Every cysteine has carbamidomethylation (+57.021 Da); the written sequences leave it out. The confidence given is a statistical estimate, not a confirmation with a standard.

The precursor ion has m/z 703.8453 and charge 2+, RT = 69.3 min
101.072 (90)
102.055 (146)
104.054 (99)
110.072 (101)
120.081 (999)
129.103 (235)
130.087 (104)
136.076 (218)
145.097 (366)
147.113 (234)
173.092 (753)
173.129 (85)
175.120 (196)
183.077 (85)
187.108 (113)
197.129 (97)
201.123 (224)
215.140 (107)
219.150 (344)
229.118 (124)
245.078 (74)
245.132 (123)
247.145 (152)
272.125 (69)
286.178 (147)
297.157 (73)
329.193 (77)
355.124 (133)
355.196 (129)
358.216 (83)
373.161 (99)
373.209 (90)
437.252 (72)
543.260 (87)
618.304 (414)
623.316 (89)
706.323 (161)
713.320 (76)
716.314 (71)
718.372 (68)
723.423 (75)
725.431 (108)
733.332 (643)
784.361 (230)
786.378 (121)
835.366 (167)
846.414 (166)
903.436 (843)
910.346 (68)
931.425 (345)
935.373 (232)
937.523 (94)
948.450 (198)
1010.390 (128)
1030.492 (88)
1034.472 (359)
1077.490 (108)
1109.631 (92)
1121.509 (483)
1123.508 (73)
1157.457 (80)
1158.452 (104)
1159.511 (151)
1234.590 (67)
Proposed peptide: TALSMGLN(+0.98)GTMGPR, 99%
Cleavages seen: 8 of 13
Protein match: Ataxin-7-like protein 2 (ATXN7L2, Q5T6C5)
Taxon: Homo sapiens
Observed mass: 1405.676 Da
Residues the ladder does not order: T1-A2, G6-L7, G9-M11, G12-P13
Peaks accounted for:
y9: 903.436
b2: 173.092
y7: 733.332
y11: 1121.509
y6: 618.304
a2: 145.097
y10: 1034.472
LS internal: 201.123
y1: 175.120
b3: 286.178
b4-H2O: 355.196
LN(+0.98) internal: 229.118
imm M: 104.054
b4: 373.209
b6-H2O: 543.260
LS-CO internal: 173.129
y3: 329.193
y12: 1234.590

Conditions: This one is from Homo sapiens. enzyme=trypsin. Precursor fragmentation: HCD.